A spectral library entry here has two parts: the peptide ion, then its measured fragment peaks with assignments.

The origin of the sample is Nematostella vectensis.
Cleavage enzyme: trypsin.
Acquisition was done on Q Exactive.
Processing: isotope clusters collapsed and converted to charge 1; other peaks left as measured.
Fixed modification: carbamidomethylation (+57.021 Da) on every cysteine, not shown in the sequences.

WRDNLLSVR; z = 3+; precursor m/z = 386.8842
84.045  3
84.081  4
86.097  100 immonium L/I
101.072  6
104.053  3
110.072  2
120.081  2
123.989  1
129.102  12
130.066  1
130.086  4
132.081  3
143.118  57
147.113  12
158.092  3 y1-NH3+
159.092  2 immonium W
159.113  4 internal SV-CO
170.060  4
171.113  12
175.119  14 y1+
176.020  1
185.165  25
187.108  3 internal SV
199.181  1
200.143  4
201.124  1 internal LS
213.160  11
244.092  2
248.161  4
257.161  1 y2-NH3+
260.198  6
274.187  3 y2+
278.119  1 b4-NH3++
286.632  1 b4++
292.633  1
292.673  4
312.150  4
334.661  3 b5-NH3++
335.192  6
343.160  6 internal DNL
358.221  2
359.265  3
361.219  56 y3+
448.277  4
456.243  2 internal DNLL
458.210  3 b3+
474.301  28 y4+
544.266  1 a4+
555.233  3 b4-NH3+
561.361  24
572.258  25 b4+
584.335  5
585.325  15
602.351  26
640.318  12
657.346  22 a5+
660.430  7
668.326  1
685.341  19 b5+
972.552  4 y8+
Confidence: 0.99

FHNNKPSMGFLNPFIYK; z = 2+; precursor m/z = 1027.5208
147.113  9 y1+
166.062  2
175.120  2
217.133  6 internal PF-CO
229.093  9 internal NN
245.128  10 internal PF
252.109  2 internal HN
257.140  6 a2+
258.108  6
268.108  9
285.134  55 b2+
292.164  2 y2-H2O+
310.176  28 y2+
323.135  6
340.161  6
357.189  6 internal NNK
358.212  7 internal PFI
371.193  7
381.165  3 b3-H2O+
389.200  3
399.176  17 b3+
423.261  7 y3+
468.203  2
494.247  3 internal HNNK
505.224  5
513.222  15 b4+
606.281  3
624.290  12 b5-NH3+
637.307  2 b11++
641.315  24 b5+
667.381  38 y5+
685.827  6 b12-NH3++
747.352  9
781.429  10 y6+
845.436  2
859.432  3
918.428  25
954.478  7 b16++
956.440  2 b8+
1098.598  8 y9+
1103.541  7
1134.506  6
1189.603  3
1273.612  9 b11+
1338.596  8
1387.652  31 b12+
1388.674  9
1413.724  87 y12+
1453.615  13
1459.717  18
1484.704  10 b13+
1541.822  7 y13+
1552.689  12
1603.788  9 a14+
1614.750  8 b14-NH3+
1618.833  24
1631.776  13 b14+
1655.844  4 y14+
1744.857  16 b15+
1769.895  15 y15+
1769.925  2
2018.978  4
2036.996  23
2054.026  100 parent+
Confidence: 0.99

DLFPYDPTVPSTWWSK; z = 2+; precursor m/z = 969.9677
136.076  5 immonium Y
145.060  2
147.113  4 y1+
159.091  4 immonium W
175.119  2
181.097  1
185.091  2 internal PS
186.088  1
201.123  22 a2+
212.104  2
217.134  1 internal FP-CO
219.109  3
229.118  21 b2+
233.128  21 internal PY-CO
234.148  6 y2+
245.127  2 internal FP
261.123  9 internal PY
280.166  4 internal PTV-H2O
298.175  2 internal PTV
304.166  3
331.165  2
373.155  1
376.149  69 internal PYD
395.190  3
420.223  9 y3+
440.216  1
445.241  1
454.207  2
472.219  4 internal PSTW
523.219  11 internal FPYD
556.236  1
574.243  2
606.303  7 y4+
623.277  1
630.298  2
645.329  3
655.309  5
658.300  5 internal PSTWW
673.315  10 internal PYDPTV
707.349  2 y5+
769.394  1
774.346  1
873.423  4 y7-H2O+
891.434  100 y7+
891.974  1
937.455  1
980.447  5
990.493  5
991.511  3
1091.542  3 y9+
1124.604  1
1170.582  3 y10-H2O+
1188.604  81 y10+
1303.627  19 y11+
1305.644  2
1388.734  3
1466.699  2 y12+
1467.686  3
1563.749  39 y13+
1710.815  6 y14+
1895.025  10
1921.000  3
1938.035  27
2563.322  16
Confidence: 0.99

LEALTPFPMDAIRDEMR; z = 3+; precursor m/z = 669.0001
157.133  4 internal AL-CO
175.119  8 y1+
185.128  4 internal AL
187.144  4
197.128  2
199.180  3
201.087  2 internal EA
215.139  18 a2+
217.134  4 internal PF-CO
227.175  2
230.077  2
243.134  23 b2+
245.128  3 internal PF
268.165  2
286.175  2 a3+
306.159  13 y2+
314.171  19 b3+
345.103  2
371.195  2
376.193  3
379.196  2
397.208  3
399.259  2
415.218  3 internal EALT
435.201  6 y3+
465.277  2
489.279  3
514.342  2
590.325  6
596.794  2
618.285  2
695.388  2
714.437  3
729.386  3
730.836  2 y12-NH3++
758.412  4
767.860  7
780.967  4
851.488  7
860.357  2
867.567  9
890.451  11 y7+
932.476  2
937.468  3
959.431  3
1045.575  2
1108.547  2
1172.527  5
1209.598  2
1216.547  6 y10-NH3+
1233.570  16 y10+
1314.776  3
1337.699  73
1380.637  7 y11+
1428.856  7
1477.690  100 y12+
1540.885  2
1558.897  17
1578.737  39 y13+
1671.985  2
1691.821  15 y14+
1744.845  5 y15-H2O+
1762.857  46 y15+
1891.907  5 y16+
Confidence: 0.99

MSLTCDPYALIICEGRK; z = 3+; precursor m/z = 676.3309
146.063  11
147.112  6 y1+
173.128  10
175.119  16
185.165  54
191.084  13 a2+
191.118  10
201.069  7 b2-H2O+
201.122  8
213.087  8
213.160  33
215.139  7
219.080  13 b2+
219.113  10
232.141  15
233.129  6
249.159  7
299.140  18
314.153  14 b3-H2O+
332.161  12 b3+
360.230  10 y3+
377.112  9 internal TCD
418.219  14
430.172  13
445.244  7 internal PYAL
521.212  9
559.219  7
565.285  11
577.239  11
593.305  9
634.297  15
649.307  27 y5+
666.350  7
674.329  22
679.337  10
762.392  43 y6+
771.381  41
784.940  12
785.457  8
793.374  29
797.888  18 y13++
842.444  13
848.418  25 y14++
858.416  6
860.460  8
875.476  26 y7+
893.399  8
904.949  9 y15++
920.427  7
922.416  36
948.465  8 y16++
988.558  18 y8+
993.451  46
1059.594  14 y9+
1140.521  99
1285.667  8
1312.588  13
1319.715  100 y11+
1434.739  23 y12+
1455.793  33
1495.758  8
1696.819  21
1796.014  16
1896.939  8
Confidence: 0.99

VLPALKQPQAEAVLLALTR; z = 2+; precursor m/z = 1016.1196
169.097  11 internal PA
175.119  5 y1+
185.164  3 a2+
201.124  3
213.160  5 b2+
216.098  1
226.118  1 internal QP
228.134  1
242.185  5 internal LK
257.161  2 internal KQ
275.169  2
282.181  17 internal LPA
310.213  1 b3+
311.172  2
348.122  1
353.254  1 a4+
370.246  1 internal LKQ
381.249  16 b4+
385.220  1
389.250  2 y3+
403.229  1
410.277  14 internal PALK
460.289  2 y4+
466.339  1 a5+
494.335  9 b5+
516.314  4
520.322  10
538.334  10 internal PALKQ
622.423  1 b6+
686.454  3 y6+
696.901  1 y13-NH3++
732.471  9 b7-H2O+
750.487  25 b7+
785.497  1
786.490  4
825.997  2 y15++
856.560  1 y8+
896.440  2
901.534  2 y17-NH3++
915.529  1
916.520  3
950.533  1
967.083  1
997.488  6
999.498  3
1056.635  2 y10+
1096.555  1
1128.679  1
1184.685  1
1193.620  8
1203.693  7
1281.752  100 y12+
1353.625  1
1358.755  1
1392.783  8 y13-NH3+
1409.809  37 y13+
1537.907  17 y14+
1573.722  4
1603.843  3
1618.762  2
1803.049  4
1819.075  61 y17+
2014.194  4
2031.237  84 parent+
Confidence: 0.99